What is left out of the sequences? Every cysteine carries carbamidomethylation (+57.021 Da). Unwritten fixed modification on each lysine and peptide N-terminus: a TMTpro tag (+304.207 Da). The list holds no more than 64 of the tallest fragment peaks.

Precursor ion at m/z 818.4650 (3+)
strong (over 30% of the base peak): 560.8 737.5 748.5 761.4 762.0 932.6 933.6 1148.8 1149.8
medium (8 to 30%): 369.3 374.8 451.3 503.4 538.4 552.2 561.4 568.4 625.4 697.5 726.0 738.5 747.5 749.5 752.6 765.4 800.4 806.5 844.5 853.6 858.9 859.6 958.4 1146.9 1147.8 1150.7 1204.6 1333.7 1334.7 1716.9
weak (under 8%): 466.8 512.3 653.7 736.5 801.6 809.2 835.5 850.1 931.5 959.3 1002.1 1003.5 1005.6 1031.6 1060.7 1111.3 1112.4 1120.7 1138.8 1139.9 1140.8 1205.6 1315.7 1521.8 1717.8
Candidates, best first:
1. KPGNN(deam)EGSGAPSPLSK	very likely
Elemental formula: C88[13C]21H180N22[15N]6O34 | Monoisotopic mass: 2452.3743 Da | Mass error: -0.5 ppm | Intensity explained: 68% | Protein match: Clathrin coat assembly protein AP180 (Snap91, Q05140) | Precursor neutral mass: 2452.373 Da | Order taken from the database: P2-N4, G7-S8, P13-L14
Annotation: {"b(1)++": 369.3, "y(4)++": 374.8, "y(1)": 451.3, "y(6)++": 466.8, "b(4)++": 503.4, "y(2)": 538.4, "b(5)++": 560.8, "b(6)++": 625.4, "b(8)++": 697.5, "b(9)++": 726.0, "b(1)": 737.5, "b(1) iso1": 738.5, "y(4)": 748.5, "y(4) iso1": 749.5, "b(10)-H2O++": 752.6, "b(10)++": 761.4, "a(2)": 806.5, "y(5)": 835.5, "b(12)-H2O++": 844.5, "y(15)-H2O++": 850.1, "b(12)++": 853.6, "y(15)++": 858.9, "y(6)": 932.6, "y(6) iso1": 933.6, "b(14)++": 958.4, "b(15)++": 1002.1, "y(7)": 1003.5, "b(4)": 1005.6, "y(8)": 1060.7, "b(5)": 1120.7, "y(10)": 1204.6, "y(10) iso1": 1205.6, "y(11)-H2O": 1315.7, "y(11)": 1333.7, "y(11) iso1": 1334.7, "b(10)": 1521.8, "y(15)": 1716.9, "y(15) iso1": 1717.8}

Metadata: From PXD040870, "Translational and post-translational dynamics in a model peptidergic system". The sample was prepared from Rattus norvegicus. Sample details: strain: Sprague Dawley; material: supraoptic nucleus (neuronal cell bodies); group: treatments mixed within TMT plex: control and 48 h water deprivation; fraction: 12. The sample was digested using trypsin. Instrument used: Orbitrap Fusion Lumos. Fragmentation used: CID. Fragment masses are of low resolution, good to about 0.5 m/z.